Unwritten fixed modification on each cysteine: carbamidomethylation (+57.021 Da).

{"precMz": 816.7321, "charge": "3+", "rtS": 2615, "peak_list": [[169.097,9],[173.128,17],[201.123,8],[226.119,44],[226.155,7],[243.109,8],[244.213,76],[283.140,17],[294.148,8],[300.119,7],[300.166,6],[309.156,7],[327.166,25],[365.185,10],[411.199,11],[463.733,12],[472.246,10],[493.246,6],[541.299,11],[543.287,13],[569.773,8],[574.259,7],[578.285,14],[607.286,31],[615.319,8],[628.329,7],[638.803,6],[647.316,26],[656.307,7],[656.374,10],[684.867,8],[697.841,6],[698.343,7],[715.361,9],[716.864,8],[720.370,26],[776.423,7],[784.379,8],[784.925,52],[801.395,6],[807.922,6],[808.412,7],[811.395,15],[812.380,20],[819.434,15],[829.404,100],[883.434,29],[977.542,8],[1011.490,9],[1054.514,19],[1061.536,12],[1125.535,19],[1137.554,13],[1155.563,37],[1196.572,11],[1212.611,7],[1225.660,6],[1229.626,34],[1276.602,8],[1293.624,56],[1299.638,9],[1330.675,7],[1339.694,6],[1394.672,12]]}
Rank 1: KPSDISSNPQTPANQYINQM(ox)AK
Estimated confidence: 99%
Mods: oxidation on M20 | Chemical formula: C103H166N30O37S | Calculated monoisotopic mass: 2447.1751 Da | Matched intensity: 75% | Bonds covered: 16 of 21 | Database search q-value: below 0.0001 | Organism: Entamoeba histolytica | Precursor neutral mass: 2447.174 Da | Residues whose order the peaks leave open: K1-P2, S3-I5, M20-K22
Fragment annotation: 365.185 y3, 493.246 y4, 607.286 y5, 720.370 y6, 883.434 y7, 1011.490 y8, 1125.535 y9, 1196.572 y10, 1293.624 y11, 647.316 y11^2, 1394.672 y12, 697.841 y12^2, 226.155 b2, 541.299 b5, 628.329 b6, 715.361 b7, 829.404 b8, 463.733 b9^2, 1054.514 b10, 1155.563 b11, 578.285 b11^2, 201.123 y2-NH3, 543.287 y5-CH4SO, 656.374 y6-CH4SO, 819.434 y7-CH4SO, 1061.536 y9-CH4SO, 1229.626 y11-CH4SO, 1276.602 y11-NH3, 615.319 y11-CH4SO^2, 638.803 y11-NH3^2, 1330.675 y12-CH4SO, 801.395 y14-H2O^2, 811.395 b8-H2O, 812.380 b8-NH3, 1137.554 b11-H2O, 569.773 b11-NH3^2, 169.097 internal PA, 226.119 internal PQ, 243.109 internal NQ, 283.140 internal PAN, 300.119 internal PSD, 309.156 internal PQT-H2O, 327.166 internal PQT, 411.199 internal PANQ, 574.259 internal PANQY, 698.343 y12^2 13C

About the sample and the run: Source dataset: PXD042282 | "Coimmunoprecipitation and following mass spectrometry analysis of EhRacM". The material is from Entamoeba histolytica HM-1:IMSS. Conditions of this sample: strain: HM-1:IMSS; material: trophozoites; genotype: empty vector (pEhEx-HA mock); treatment: DSP crosslinking; medium: BIS medium; extract: anti-HA co-immunoprecipitation eluate. Digestion protease: trypsin. Analysis was carried out on Orbitrap Fusion Lumos.